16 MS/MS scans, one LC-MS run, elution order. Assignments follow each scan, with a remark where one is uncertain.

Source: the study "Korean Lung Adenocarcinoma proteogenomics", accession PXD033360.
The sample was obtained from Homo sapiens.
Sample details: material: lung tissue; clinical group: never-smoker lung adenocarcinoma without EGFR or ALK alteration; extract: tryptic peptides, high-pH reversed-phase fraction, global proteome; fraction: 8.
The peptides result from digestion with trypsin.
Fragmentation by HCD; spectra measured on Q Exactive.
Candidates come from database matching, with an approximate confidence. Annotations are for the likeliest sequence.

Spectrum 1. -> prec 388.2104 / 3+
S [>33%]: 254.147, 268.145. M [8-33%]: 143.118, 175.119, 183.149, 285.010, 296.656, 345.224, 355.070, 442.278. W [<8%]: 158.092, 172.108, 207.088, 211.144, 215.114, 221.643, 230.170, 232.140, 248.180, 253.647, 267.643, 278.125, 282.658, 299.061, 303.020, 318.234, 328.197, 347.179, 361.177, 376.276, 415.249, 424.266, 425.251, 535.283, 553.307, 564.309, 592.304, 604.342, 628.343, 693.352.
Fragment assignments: y1-NH3 at 158.09; y1 at 175.12; internal-PI-CO at 183.15; internal-PI at 211.14; y2-NH3 at 215.11; y4 2+ at 221.64; cleaved tag at 230.17; y2 at 232.14; b3 2+ at 268.15; b4 2+ at 296.66; y3-NH3 at 328.20; y3 at 345.22; b5 2+ at 361.18; y4-H2O at 424.27; y4-NH3 at 425.25; y4 at 442.28; b3 at 535.28; y5-H2O at 553.31; a4 at 564.31; b4 at 592.30; y6 at 628.34
Peptide: [+229.1629]-AD[-18.0106]HGEPIGR
Certainty: 0.85
Also possible: none of these (confidence 0.15)

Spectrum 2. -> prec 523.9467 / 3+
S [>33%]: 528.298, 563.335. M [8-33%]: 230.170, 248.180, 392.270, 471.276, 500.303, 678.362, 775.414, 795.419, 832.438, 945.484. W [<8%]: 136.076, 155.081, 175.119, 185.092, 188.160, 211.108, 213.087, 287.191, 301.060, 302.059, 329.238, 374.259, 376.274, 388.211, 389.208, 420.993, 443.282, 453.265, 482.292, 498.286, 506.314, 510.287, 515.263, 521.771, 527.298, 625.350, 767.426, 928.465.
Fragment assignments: -
Peptide: none found

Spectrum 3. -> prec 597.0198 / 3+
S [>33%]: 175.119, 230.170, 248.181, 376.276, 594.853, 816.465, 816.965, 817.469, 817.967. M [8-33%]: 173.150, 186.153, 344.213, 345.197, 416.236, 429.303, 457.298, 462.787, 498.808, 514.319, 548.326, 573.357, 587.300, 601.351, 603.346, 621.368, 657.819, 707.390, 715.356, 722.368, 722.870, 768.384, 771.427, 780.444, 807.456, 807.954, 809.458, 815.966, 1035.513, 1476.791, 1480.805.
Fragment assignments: cleaved tag at 230.17; b2 at 344.21; y1 at 376.28; a3 at 429.30; b3 at 457.30; b4 at 514.32; y3 at 548.33; a5 at 573.36; y7 2+ at 594.85; b5 at 601.35; b9 2+ at 621.37; b11 2+ at 707.39; b7 at 771.43
Peptide: [+229.1629]-GGLGSP[+15.9949]GP[+15.9949]K[+229.1629]GDK[+229.1629]
Certainty: 0.75
Also possible: none of these (confidence 0.25)

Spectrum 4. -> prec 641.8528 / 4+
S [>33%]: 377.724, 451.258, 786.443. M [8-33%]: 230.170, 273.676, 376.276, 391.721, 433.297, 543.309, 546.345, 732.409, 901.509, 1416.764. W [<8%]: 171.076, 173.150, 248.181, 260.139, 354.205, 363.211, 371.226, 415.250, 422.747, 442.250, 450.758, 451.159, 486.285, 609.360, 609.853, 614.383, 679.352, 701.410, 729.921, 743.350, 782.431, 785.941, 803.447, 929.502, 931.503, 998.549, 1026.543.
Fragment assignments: cleaved tag at 230.17; y3 2+ at 273.68; y1 at 376.28; b2 at 415.25; y2 at 433.30; b3 at 486.29; b4 at 543.31; y3 at 546.35; y10 2+ at 701.41; y11 2+ at 729.92; y5 at 732.41; b7-CH4SO at 782.43; y12 2+ at 786.44; y6 at 803.45; b8-CH4SO at 929.50; y8 at 931.50
Peptide: [+229.1629]-GQAGVM[+15.9949]GFP[+15.9949]GP[+15.9949]K[+229.1629]GAAGEP[+15.9949]GK[+229.1629]
Certainty: 0.90

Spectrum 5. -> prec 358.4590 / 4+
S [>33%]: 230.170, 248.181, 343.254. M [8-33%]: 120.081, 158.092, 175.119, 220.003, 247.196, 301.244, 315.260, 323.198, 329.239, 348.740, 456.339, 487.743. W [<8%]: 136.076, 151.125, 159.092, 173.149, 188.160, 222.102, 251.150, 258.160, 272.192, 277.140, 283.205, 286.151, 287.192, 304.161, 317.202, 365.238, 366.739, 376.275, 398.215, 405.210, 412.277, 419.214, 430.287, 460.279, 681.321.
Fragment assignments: Imm-F at 120.08; y1-NH3 at 158.09; y1 at 175.12; cleaved tag at 230.17; y2-H2O at 286.15; y2 at 304.16; a1 at 315.26; b1 at 343.25; b4-NH3 2+ at 366.74; y3 at 405.21; y6 2+ at 419.21; b2 at 456.34; y7 2+ at 487.74; y5 at 681.32
Peptide: [+229.1629]-LLHRFETER picked at isotope +1
Certainty: 0.99

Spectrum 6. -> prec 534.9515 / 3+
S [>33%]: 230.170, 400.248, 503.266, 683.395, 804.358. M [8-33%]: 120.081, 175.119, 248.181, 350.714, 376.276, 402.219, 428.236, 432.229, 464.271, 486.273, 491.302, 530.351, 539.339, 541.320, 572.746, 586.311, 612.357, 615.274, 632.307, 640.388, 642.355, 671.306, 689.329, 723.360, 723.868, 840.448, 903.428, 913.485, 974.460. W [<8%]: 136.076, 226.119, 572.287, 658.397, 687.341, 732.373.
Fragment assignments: y1 at 175.12; cleaved tag at 230.17; y6 2+ at 350.71; y7 2+ at 400.25; y3-NH3 at 428.24; b2 at 432.23; y9 2+ at 486.27; b3 at 503.27; y4-NH3 at 541.32; y11 2+ at 586.31; y5-NH3 at 612.36; b4 at 632.31; y6-NH3 at 683.40; b5 at 689.33; b6 at 804.36; b7 at 903.43; b8 at 974.46
Peptide: [+229.1629]-SDAEGDVAALNRR
Certainty: 0.99

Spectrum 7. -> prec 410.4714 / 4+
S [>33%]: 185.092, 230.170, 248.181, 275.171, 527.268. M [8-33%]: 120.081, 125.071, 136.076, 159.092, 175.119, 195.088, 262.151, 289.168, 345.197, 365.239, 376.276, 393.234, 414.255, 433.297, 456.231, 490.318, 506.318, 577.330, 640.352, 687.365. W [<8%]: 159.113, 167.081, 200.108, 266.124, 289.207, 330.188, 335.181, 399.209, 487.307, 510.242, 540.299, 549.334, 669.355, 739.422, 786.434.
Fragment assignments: Imm-W at 159.09; y1 at 175.12; y3 2+ at 200.11; cleaved tag at 230.17; y2 at 262.15; internal-AGH at 266.12; b1 at 345.20; y3 at 399.21; a2 at 414.26; y4 at 456.23; y5-NH3 at 510.24; y5 at 527.27; y6 at 640.35; y7 at 739.42
Peptide: [+229.1629]-DPPSWSVLAGHSR picked at isotope +1
Certainty: 0.99

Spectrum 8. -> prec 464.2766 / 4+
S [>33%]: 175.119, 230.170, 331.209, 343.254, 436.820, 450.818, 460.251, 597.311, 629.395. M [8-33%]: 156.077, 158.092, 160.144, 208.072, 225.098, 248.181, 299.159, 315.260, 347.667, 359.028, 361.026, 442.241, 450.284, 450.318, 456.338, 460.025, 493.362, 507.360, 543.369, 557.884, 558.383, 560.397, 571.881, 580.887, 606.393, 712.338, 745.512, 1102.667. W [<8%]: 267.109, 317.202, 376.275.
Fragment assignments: y1-NH3 at 158.09; y1 at 175.12; cleaved tag at 230.17; internal-HE at 267.11; y5 2+ at 299.16; a1 at 315.26; y3 at 331.21; b1 at 343.25; y6-H2O 2+ at 347.67; y4-H2O at 442.24; b4 2+ at 450.82; b2 at 456.34; parent-NH3 4+ at 460.03; y4 at 460.25; b5 2+ at 507.36; b3 at 543.37; internal-ISK[+229.1629] at 558.38; b6 2+ at 571.88; y5 at 597.31; b7 2+ at 629.40; y6 at 712.34
Peptide: [+229.1629]-IISK[+229.1629]IEN[+0.9840]HEGVR
Certainty: 0.99

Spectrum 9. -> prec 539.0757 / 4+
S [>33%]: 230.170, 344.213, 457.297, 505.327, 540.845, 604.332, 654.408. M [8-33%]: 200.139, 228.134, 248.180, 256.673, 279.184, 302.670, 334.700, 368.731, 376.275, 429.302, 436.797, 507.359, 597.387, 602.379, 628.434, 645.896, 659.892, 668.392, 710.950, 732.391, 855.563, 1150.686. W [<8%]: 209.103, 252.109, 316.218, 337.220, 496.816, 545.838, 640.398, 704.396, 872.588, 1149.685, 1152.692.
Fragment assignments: internal-LN-CO at 200.14; internal-AH at 209.10; internal-LN at 228.13; cleaved tag at 230.17; internal-HN at 252.11; a1 at 316.22; y6 3+ at 337.22; b1 at 344.21; y1 at 376.28; a2 at 429.30; y5 2+ at 436.80; b2 at 457.30; y6-NH3 2+ at 496.82; y6 2+ at 505.33; y7 2+ at 540.85; y8 2+ at 597.39; b3 at 604.33; y3-NH3 at 628.43; y9-NH3 2+ at 645.90; y9 2+ at 654.41; b4-CH4SO at 668.39; a4 at 704.40; y10 2+ at 710.95; b4 at 732.39; y5-NH3 at 855.56; y5 at 872.59
Peptide: [+229.1629]-NLM[+15.9949]QLNLAHNILRK[+229.1629] picked at isotope +1
Certainty: 0.99

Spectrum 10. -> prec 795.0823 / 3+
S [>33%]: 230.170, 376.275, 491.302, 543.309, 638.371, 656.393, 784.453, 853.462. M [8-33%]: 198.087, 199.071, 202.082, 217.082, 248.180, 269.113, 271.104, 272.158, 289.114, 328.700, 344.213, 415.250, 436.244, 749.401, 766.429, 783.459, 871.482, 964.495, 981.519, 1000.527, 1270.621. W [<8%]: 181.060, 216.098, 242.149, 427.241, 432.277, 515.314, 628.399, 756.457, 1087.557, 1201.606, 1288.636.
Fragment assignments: internal-QS-H2O at 198.09; internal-SE-H2O at 199.07; internal-SN at 202.08; internal-QS at 216.10; internal-SE at 217.08; cleaved tag at 230.17; internal-QL at 242.15; internal-SNS-H2O at 271.10; internal-SNS at 289.11; b1 at 344.21; y1 at 376.28; b2 at 415.25; y2 at 491.30; a3 at 515.31; b3 at 543.31; a4 at 628.40; y3 at 638.37; b4 at 656.39; y4-NH3 at 749.40; a5 at 756.46; y4 at 766.43; b5 at 784.45; y5 at 853.46; b6 at 871.48; y6-NH3 at 964.50; y6 at 981.52; b7 at 1000.53; b8 at 1087.56; b9 at 1201.61; b10-H2O at 1270.62; b10 at 1288.64
Peptide: [+229.1629]-NAQLQSESNSLQSQFDK[+229.1629] picked at isotope +1
Certainty: 0.99

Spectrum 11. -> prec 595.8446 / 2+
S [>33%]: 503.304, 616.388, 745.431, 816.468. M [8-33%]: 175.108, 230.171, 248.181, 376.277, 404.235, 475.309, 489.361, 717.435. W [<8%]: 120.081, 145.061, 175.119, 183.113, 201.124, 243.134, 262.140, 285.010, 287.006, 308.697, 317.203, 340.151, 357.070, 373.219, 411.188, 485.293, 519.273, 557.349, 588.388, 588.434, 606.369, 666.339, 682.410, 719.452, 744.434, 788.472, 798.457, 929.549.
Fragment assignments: internal-SG at 145.06; y2 at 175.11; internal-LS-H2O at 183.11; internal-LS at 201.12; cleaved tag at 230.17; internal-LE at 243.13; y3 at 262.14; b1 at 317.20; b2 at 404.24; a3 at 475.31; b3-H2O at 485.29; b3 at 503.30; b4 at 616.39; a5 at 717.44; b5 at 745.43; a6 at 788.47; b6-H2O at 798.46; b6 at 816.47; b7 at 929.55
Peptide: [+229.1629]-SSVLEALSGV
Certainty: 0.99

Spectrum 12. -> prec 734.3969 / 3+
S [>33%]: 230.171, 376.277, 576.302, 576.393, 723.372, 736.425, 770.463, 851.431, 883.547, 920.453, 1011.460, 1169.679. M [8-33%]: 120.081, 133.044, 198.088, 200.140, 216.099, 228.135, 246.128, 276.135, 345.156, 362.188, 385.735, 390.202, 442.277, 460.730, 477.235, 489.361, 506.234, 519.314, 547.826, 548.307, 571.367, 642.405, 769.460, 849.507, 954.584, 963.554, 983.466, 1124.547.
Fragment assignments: Imm-F at 120.08; Imm-C(cam) at 133.04; internal-LN-CO at 200.14; internal-LN at 228.14; cleaved tag at 230.17; internal-FQ at 276.14; y1 at 376.28; b1 at 390.20; b2 at 477.24; y2 at 489.36; a3 at 548.31; b3 at 576.30; y3 at 576.39; b4 at 723.37; y4 at 736.43; y5 at 849.51; b5 at 851.43; y6 at 963.55; a6 at 983.47; b6 at 1011.46; b7 at 1124.55
Peptide: [+229.1629]-C[+57.0215]SVFQC[+57.0215]LLNLC[+57.0215]SLK[+229.1629] picked at isotope +1
Certainty: 0.99

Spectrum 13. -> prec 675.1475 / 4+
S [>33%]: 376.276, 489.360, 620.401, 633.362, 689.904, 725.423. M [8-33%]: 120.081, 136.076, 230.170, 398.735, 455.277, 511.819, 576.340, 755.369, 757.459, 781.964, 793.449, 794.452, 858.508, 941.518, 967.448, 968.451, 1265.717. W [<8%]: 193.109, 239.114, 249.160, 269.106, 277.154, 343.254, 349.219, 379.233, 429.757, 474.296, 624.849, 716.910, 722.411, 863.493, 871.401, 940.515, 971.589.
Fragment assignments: Imm-Y at 136.08; cleaved tag at 230.17; internal-TH at 239.11; internal-LY-CO at 249.16; internal-HM at 269.11; internal-LY at 277.15; y1 at 376.28; y4 2+ at 379.23; b5 2+ at 398.74; y5 2+ at 429.76; b6 2+ at 455.28; y2 at 489.36; b7 2+ at 511.82; b8 2+ at 576.34; y3 at 620.40; b9-NH3 2+ at 624.85; b9 2+ at 633.36; b10 2+ at 689.90; b11-NH3 2+ at 716.91; b4 at 725.42; y4 at 757.46; b12 2+ at 781.96; y5 at 858.51; b13 2+ at 863.49; y6 at 971.59; b9 at 1265.72
Peptide: [+229.1629]-RPNQALLENIALYLTHMLK[+229.1629] picked at isotope +1
Certainty: 0.99

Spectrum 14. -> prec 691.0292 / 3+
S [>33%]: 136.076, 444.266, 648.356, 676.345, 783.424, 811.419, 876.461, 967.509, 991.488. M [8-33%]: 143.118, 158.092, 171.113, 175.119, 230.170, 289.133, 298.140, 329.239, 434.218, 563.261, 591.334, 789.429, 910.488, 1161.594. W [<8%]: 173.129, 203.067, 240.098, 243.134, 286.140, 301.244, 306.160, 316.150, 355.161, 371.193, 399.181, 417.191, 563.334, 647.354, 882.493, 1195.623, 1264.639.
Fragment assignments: Imm-Y at 136.08; internal-GI-CO at 143.12; y1-NH3 at 158.09; internal-GI at 171.11; y1 at 175.12; internal-DS at 203.07; cleaved tag at 230.17; internal-LE at 243.13; internal-GID at 286.14; y2-NH3 at 289.13; internal-IDS-H2O at 298.14; a1 at 301.24; y2 at 306.16; internal-IDS at 316.15; b1 at 329.24; internal-LEQ at 371.19; y3-NH3 at 417.19; y3 at 434.22; b2 at 444.27; y4 at 563.26; a3 at 563.33; b3 at 591.33; b4 at 648.36; y5 at 676.35; a5 at 783.42; y6 at 789.43; b5 at 811.42; y7 at 876.46; a6 at 882.49; b6 at 910.49; b7 at 967.51; y8 at 991.49; y10 at 1161.59; b9 at 1195.62; b10-H2O at 1264.64
Peptide: [+229.1629]-VDFGYVGIDSILEQMR
Certainty: 0.99

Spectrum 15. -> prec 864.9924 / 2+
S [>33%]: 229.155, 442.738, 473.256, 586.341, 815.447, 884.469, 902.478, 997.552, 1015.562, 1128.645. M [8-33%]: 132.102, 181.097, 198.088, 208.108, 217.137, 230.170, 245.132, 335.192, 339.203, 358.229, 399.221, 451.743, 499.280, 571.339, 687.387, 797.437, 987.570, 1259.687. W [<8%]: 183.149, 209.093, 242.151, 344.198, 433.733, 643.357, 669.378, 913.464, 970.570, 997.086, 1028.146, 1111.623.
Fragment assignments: y1 at 132.10; internal-IM-CO at 217.14; y2 at 229.16; cleaved tag at 230.17; internal-IQ at 242.15; internal-IM at 245.13; y3-H2O at 339.20; b1 at 358.23; b2 at 473.26; b3 at 586.34; b4-H2O at 669.38; b4 at 687.39; b5-H2O at 797.44; b5 at 815.45; b6-H2O at 884.47; b6 at 902.48; a7 at 987.57; b7-H2O at 997.55; b7 at 1015.56; b8-NH3 at 1111.62; b8 at 1128.65; b9 at 1259.69
Peptide: [+229.1629]-QDLTQSLIMIQPI
Certainty: 0.99

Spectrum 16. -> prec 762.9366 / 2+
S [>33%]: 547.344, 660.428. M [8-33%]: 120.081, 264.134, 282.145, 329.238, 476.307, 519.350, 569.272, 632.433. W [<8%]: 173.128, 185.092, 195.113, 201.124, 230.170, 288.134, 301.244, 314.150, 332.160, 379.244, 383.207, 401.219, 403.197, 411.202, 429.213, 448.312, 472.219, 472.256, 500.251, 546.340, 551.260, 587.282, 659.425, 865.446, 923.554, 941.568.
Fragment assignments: Imm-F at 120.08; internal-SI-CO at 173.13; internal-PS at 185.09; internal-PP at 195.11; internal-SI at 201.12; cleaved tag at 230.17; internal-PPS-H2O at 264.13; internal-PPS at 282.15; a1 at 301.24; internal-PSF-H2O at 314.15; b1 at 329.24; internal-PSF at 332.16; internal-PSFA at 403.20; internal-PPSF at 429.21; a2 at 448.31; b2 at 476.31; internal-PPSFA at 500.25; a3 at 519.35; b3 at 547.34; internal-PPSFAS at 587.28; a4 at 632.43; b4 at 660.43; y8 at 865.45; b7-H2O at 923.55; b7 at 941.57
Peptide: [+229.1629]-VFAIPPSFASIF
Certainty: 0.80
Also possible: none of these (confidence 0.20)